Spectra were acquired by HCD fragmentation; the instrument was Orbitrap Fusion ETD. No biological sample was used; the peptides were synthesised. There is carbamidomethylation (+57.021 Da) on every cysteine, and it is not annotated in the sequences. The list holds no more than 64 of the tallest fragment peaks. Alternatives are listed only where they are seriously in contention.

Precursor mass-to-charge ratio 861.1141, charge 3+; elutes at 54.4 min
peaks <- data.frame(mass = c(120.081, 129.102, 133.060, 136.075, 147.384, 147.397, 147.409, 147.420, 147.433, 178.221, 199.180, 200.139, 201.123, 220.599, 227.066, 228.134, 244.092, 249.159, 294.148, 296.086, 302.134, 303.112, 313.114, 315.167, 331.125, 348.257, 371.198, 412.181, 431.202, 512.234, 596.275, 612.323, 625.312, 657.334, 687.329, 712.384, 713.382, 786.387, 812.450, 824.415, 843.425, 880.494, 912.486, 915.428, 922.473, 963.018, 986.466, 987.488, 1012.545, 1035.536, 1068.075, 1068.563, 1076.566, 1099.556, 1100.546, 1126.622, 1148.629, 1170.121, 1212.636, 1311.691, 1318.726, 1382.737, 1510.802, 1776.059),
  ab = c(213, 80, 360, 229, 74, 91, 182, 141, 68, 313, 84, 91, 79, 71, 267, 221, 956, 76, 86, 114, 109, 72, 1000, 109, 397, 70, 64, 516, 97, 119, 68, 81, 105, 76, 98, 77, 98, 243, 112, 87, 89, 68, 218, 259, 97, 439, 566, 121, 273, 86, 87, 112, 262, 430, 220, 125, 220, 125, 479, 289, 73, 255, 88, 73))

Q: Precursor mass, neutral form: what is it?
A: Evaluating 3 × (m/z − 1.00728) gives 2580.320 Da.

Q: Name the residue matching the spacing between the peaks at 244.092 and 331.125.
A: Taking the difference yields 87.033, in agreement with serine (S), residue mass 87.032.

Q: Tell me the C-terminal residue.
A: K (lysine).

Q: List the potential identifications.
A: DQSVQVTEAIQAVLLAEVQQHM[Oxidation]K (near certain)

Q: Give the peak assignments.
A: 294.148 y2, 431.202 y3, 687.329 y5, 786.387 y6, 915.428 y7, 986.466 y8, 1099.556 y9, 1212.636 y10, 1311.691 y11, 1382.737 y12, 1510.802 y13, 812.450 y14²⁺, 912.486 y16²⁺, 963.018 y17²⁺, 1012.545 y18²⁺, 1076.566 y19²⁺, 244.092 b2, 331.125 b3, 657.334 b6, 129.102 y1-H2O, 922.473 y8-CH4SO, 1148.629 y10-CH4SO, 880.494 y16-CH4SO²⁺, 1068.075 y19-NH3²⁺, 227.066 b2-NH3, 313.114 b3-H2O, 412.181 b4-H2O, 200.139 internal-VQ-CO, 201.123 internal-VT, 228.134 internal-VQ, 302.134 internal-TEA, 315.167 internal-QSV, 1068.563 y19-NH3²⁺ 13C, 1100.546 y9 13C

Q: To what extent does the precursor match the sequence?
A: The m/z calculates to 861.1145, so the error is -0.5 ppm.

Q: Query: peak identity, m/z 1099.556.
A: The ion y9 gives the peak at m/z 1099.556; it corresponds to the last 9 residues (LAEVQQHMK), charge 1+.